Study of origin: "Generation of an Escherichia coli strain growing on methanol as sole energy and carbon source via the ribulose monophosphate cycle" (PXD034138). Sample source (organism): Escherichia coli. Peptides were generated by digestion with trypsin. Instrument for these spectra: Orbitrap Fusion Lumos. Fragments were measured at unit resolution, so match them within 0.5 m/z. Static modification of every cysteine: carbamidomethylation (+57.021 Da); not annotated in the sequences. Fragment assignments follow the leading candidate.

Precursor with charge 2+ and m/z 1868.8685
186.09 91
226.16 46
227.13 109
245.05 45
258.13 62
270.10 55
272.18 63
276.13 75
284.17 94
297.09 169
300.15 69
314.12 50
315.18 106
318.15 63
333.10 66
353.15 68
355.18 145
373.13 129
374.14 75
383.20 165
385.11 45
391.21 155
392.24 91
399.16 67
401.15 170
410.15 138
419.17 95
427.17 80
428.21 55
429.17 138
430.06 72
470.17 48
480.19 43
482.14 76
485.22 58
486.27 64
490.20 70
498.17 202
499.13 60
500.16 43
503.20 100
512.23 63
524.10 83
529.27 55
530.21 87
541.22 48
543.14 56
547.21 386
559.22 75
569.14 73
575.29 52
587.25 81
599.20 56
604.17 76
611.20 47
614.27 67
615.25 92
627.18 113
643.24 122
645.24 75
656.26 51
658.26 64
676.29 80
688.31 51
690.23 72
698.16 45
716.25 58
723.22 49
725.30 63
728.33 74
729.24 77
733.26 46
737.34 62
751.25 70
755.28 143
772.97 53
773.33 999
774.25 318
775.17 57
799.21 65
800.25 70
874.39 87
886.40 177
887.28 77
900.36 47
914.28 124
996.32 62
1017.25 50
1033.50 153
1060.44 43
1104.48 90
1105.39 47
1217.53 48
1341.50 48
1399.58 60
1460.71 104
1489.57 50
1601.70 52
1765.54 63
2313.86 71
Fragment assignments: 773.33 y7; 547.21 y5; 774.25 y7 13C; 886.40 y8; 297.09 b3-H2O; 391.21 y3; 1033.50 y9; 355.18 b4-NH3; 755.28 y7-H2O; 373.13 y3-H2O; 315.18 b3; 1460.71 y13 or b15; 503.20 b5; 186.09 b2; 1104.48 y10; 530.21 y5-NH3; 587.25 b6-NH3; 676.29 y6; 887.28 y8 13C; 604.17 b6; 276.13 y2; 490.20 y4; 751.25 b7; 486.27 b5-NH3; 658.26 y6-H2O; 258.13 y2-H2O; 1399.58 y26++; 485.22 b5-H2O; 529.27 y5-H2O; 723.22 a7; 1105.39 y10 13C; 733.26 b7-H2O
Call: GQEGMTFSTQPAGAPDTDWLADKDIAFLPEGVDEK
Probability: 0.99
PTMs: none
Chemical formula: C164H246N40O58S
Calculated monoisotopic mass: 3735.7250 Da
Mass error: -0.7 ppm
Intensity explained: 47%
Bond coverage: 15 of 34
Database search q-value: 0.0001
Measured neutral mass: 3735.722 Da